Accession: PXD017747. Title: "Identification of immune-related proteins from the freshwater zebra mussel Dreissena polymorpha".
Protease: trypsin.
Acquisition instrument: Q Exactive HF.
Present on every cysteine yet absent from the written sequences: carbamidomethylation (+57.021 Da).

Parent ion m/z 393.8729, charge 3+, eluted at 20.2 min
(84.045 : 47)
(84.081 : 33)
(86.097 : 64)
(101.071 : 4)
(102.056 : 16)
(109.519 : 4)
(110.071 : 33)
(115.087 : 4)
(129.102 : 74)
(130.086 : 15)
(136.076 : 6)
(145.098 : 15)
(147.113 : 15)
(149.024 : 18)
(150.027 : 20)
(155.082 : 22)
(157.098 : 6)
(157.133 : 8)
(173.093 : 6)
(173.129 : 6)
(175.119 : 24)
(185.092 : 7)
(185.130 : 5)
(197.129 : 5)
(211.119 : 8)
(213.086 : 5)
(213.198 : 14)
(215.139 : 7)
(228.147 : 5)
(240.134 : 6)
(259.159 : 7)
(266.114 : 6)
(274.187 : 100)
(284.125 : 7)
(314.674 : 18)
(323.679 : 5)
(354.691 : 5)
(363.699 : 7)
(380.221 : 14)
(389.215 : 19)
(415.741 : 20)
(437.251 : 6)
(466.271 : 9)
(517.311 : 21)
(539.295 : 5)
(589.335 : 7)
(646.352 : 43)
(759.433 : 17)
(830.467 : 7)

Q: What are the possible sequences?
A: M(+15.99)TTAIEKDVR [0.99]

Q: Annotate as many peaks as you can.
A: 84.045: Imm-E-18; 84.081: Imm-K-17; 86.097: Imm-L/I; 102.056: Imm-E; 145.098: int TA-28; 155.082: int TA-18; 157.133: int AI-28; 173.093: int TA; 175.119: y1; 185.092: b2-64; 185.130: int AI; 259.159: y4^2; 274.187: y2; 314.674: y5-18^2; 323.679: y5^2; 380.221: y6^2; 389.215: y3; 415.741: y7^2; 517.311: y4; 646.352: y5; 759.433: y6; 830.467: y7

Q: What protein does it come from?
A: VWFD domain-containing protein (DPMN_105036, A0A9D4H8U5), residues 130 to 139.